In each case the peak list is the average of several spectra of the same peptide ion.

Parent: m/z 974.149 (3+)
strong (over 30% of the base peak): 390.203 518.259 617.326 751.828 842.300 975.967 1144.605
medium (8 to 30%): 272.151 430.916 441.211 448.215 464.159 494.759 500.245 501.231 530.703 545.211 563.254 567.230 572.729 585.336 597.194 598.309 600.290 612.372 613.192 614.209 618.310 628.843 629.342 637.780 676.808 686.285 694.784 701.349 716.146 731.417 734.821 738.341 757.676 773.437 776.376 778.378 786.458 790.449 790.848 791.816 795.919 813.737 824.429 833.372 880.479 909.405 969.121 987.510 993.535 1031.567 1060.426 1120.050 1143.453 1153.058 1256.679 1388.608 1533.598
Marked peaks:
* 390.203 = y3
* 518.259 = y4
* 617.326 = y5
* 987.510 = y8
* 1256.679 = y11
* 628.843 = y11(2+)
* 880.479 = y16(2+)
* 613.192 = b5
* 842.300 = b8
* 1060.426 = b10
* 500.245 = y4-18
* 501.231 = y4-17
* 600.290 = y5-17
* 1143.453 = b11-18
* 629.342 = y11(2+) M+1
Assignment: MC(+57.02)GTYGATFATIGGLYIGVEQLVQSQR
Confidence in the match: 90%
Alternative assignments: none
PTMs: carbamidomethylation on C2 | Theoretical neutral mass: 2919.4259 Da | Share of listed intensity explained: 34% | Backbone bonds with an ion: 9 of 26 | Order not shown by the fragments: M1-Y5, G6-T8, F9-A10, I12-Y16, I17-V19, E20-L22, S25-R27

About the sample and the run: Species: Zea mays. Fragmentation used: CID.